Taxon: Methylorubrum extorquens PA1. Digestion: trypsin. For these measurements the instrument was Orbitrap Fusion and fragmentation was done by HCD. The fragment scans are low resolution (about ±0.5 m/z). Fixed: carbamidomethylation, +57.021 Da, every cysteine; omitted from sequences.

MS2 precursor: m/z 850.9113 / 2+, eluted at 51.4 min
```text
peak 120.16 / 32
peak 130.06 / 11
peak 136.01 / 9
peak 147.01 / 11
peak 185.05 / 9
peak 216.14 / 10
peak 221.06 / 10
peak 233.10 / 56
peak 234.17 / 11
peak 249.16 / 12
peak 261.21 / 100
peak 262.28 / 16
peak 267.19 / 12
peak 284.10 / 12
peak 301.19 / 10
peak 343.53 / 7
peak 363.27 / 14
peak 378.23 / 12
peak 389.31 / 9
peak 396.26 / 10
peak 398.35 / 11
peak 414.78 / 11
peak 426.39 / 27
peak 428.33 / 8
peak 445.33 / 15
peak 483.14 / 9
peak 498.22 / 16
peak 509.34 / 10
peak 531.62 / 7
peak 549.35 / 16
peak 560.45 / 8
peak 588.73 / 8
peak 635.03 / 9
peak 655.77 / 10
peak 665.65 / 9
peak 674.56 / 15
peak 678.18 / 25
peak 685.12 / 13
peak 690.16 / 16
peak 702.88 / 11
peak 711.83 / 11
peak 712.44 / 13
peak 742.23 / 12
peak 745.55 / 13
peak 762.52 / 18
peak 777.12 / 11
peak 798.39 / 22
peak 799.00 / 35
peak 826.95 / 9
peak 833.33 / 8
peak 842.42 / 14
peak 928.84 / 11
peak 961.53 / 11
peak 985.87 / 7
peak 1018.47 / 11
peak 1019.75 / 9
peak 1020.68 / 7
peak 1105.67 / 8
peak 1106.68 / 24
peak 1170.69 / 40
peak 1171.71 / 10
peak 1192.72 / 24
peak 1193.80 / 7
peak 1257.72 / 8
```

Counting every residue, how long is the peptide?
A total of 16 residues.

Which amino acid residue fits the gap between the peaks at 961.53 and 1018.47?
Spacing 56.94 -> glycine (G), residue mass 57.02.

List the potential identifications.
IFFTSSGSEANDAQVK (high, 99%)

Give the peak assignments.
120.16: imm(F), 147.01: y1, 233.10: a2, 261.21: b2, 428.33: y4-NH3, 445.33: y4, 509.34: b4, 560.45: y5, 665.65: b6-H2O, 674.56: y6, 712.44: a7, 745.55: y7, 961.53: y9, 1018.47: y10, 1105.67: y11, 1192.72: y12, 1193.80: y12 isotope

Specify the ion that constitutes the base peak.
The peak at m/z 261.21 is b2: the first 2 residues (IF), charge 1+.

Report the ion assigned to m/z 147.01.
The ion observed at m/z 147.01 is y1. It represents the last residue (K), charge 1+.